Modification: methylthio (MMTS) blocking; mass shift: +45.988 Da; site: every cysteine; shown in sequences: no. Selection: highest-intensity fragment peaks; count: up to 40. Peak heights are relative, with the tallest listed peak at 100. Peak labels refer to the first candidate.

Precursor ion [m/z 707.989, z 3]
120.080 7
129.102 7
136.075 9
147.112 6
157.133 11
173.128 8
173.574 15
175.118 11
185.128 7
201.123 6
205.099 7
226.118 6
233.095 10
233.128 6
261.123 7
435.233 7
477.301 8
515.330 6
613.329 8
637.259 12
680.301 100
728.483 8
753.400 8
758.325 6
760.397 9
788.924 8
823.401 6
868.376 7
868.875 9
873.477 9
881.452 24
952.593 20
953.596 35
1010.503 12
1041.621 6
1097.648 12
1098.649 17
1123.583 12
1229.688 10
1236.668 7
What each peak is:
881.452 → y7+
175.118 → y1+
136.075 → imm. Y
868.875 → y15++ M+1
120.080 → imm. F
868.376 → y15++
435.233 → y3+
758.325 → y13++
Suggested sequence: VSSLGYGSGFCHPSYVPYR
Certainty: 90%
Other possibilities: none
Modified residues: only the fixed ones; Molecular formula: C96H136N24O27S2; Monoisotopic mass: 2120.9448 Da; Explained intensity: 16%; Cleavages seen: 5 of 18; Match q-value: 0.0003; Taxon: Mus musculus; Measured neutral mass: 2120.945 Da; Residues whose order the peaks leave open: V1-L4, G5-Y6, G7-H12, P13-V16, P17-Y18

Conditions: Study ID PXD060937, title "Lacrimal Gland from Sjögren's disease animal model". Taxonomy: Mus musculus. Experimental condition: material: lacrimal gland; strain: BALB/c; health: healthy control; time: 38 weeks of age; extract: urea lysate, S-Trap tryptic digest. Peptides were generated by digestion with trypsin. Precursors were fragmented using HCD; instrument: Orbitrap Fusion ETD.